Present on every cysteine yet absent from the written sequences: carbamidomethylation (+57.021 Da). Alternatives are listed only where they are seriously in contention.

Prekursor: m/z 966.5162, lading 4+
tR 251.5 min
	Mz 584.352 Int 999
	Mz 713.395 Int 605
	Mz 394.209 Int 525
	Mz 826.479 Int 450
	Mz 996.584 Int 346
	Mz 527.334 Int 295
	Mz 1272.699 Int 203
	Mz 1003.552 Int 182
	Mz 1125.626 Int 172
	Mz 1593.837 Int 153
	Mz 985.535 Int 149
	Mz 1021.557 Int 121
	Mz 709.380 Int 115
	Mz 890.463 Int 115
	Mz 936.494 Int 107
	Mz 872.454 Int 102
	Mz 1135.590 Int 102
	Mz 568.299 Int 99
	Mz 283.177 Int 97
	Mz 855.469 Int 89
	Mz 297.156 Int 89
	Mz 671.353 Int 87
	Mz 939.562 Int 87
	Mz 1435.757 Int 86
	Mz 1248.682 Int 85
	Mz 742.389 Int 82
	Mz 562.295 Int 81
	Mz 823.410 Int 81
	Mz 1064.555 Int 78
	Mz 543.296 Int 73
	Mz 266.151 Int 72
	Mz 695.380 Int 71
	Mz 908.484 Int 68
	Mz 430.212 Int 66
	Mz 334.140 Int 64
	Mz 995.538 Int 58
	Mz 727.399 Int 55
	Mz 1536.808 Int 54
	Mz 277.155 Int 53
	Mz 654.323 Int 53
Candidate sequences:
  YLSLQTTTLPPAQPAFNLQALGTYFEGLLEGPALAR as its M+1 isotope (confidence 0.70)
  YLSLQTTTLPPAQPAFN(deam)LQALGTYFEGLLEGPALAR (confidence 0.10)
  other (confidence 0.20)
Precursor neutral mass: 3862.036 Da (M+1 peak)
Peak identities (top candidate):
mz,ion
266.15,int(PPA)
277.16,b2
297.16,int(PAQ)
334.14,int(FEG)
394.21,int(PPAQ)
430.21,int(PAFN)
527.33,y5
543.30,int(PAFNL)
562.30,int(PPAQPA)
584.35,y6
671.35,int(PAFNLQ)
695.38,y7-H2O
709.38,y13-H2O²⁺
713.40,y7
826.48,y8
890.46,b8-H2O
939.56,y9
996.58,y10
1003.55,b9-H2O
1021.56,b9
1125.63,y11
1272.70,y12
1435.76,y13
1536.81,y14
1593.84,y15

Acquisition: The biological material was derived from Homo sapiens. Experimental condition: material: high-grade serous ovarian tumour tissue; clinical group: high-grade serous ovarian cancer. Protease: trypsin. Fragmentation type: HCD.